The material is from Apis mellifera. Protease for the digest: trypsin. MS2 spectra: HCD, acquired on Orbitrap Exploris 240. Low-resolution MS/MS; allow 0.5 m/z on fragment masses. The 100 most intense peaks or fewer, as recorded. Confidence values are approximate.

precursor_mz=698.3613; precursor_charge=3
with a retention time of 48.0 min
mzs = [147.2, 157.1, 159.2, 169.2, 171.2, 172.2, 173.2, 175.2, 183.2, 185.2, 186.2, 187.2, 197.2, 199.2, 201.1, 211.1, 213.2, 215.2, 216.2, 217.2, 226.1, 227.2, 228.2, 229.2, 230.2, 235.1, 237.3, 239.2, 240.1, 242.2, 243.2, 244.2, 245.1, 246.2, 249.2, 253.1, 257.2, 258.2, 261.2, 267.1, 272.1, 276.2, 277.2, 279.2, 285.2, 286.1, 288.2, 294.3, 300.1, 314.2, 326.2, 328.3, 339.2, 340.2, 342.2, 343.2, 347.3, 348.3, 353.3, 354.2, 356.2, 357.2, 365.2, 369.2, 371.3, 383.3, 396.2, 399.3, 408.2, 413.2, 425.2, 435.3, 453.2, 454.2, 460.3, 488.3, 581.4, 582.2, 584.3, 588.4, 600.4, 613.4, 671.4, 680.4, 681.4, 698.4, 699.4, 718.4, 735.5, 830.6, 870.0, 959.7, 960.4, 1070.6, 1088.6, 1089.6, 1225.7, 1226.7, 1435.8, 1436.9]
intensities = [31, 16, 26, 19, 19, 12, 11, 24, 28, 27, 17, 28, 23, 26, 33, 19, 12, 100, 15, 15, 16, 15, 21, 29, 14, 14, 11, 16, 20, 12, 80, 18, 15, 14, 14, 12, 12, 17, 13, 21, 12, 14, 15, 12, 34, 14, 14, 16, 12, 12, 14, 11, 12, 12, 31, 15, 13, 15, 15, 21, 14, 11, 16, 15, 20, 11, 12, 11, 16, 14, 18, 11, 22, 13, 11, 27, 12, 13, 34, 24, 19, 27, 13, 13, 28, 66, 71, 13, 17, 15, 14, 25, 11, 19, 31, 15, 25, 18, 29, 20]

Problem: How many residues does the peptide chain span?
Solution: 18 amino acid residues.

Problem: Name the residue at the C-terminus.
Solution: Residue: arginine (R).

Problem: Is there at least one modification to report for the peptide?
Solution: The answer is no.

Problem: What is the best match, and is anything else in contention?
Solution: LELGNMPIHEELEQLTAR (almost certain)

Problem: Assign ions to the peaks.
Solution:
- y1, 175.2
- y2, 246.2
- y3, 347.3
- y4, 460.3
- y5, 588.4
- y7, 830.6
- y8, 959.7
- y9, 1088.6
- y10, 1225.7
- y10^2, 613.4
- y12, 1435.8
- y12^2, 718.4
- b2, 243.2
- b3, 356.2
- b4, 413.2
- y1-H2O, 157.1
- y2-H2O, 228.2
- y2-NH3, 229.2
- a2, 215.2
- a3, 328.3
- y9 M+1, 1089.6
- y10 M+1, 1226.7
- y12 M+1, 1436.9

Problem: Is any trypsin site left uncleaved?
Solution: There are none.

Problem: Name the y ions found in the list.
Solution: y1, y2, y3, y4, y5, y7, y8, y9, y10 and y12.

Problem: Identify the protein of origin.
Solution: serine C-palmitoyltransferase (411447, A0A7M7R526), residues 201 to 218.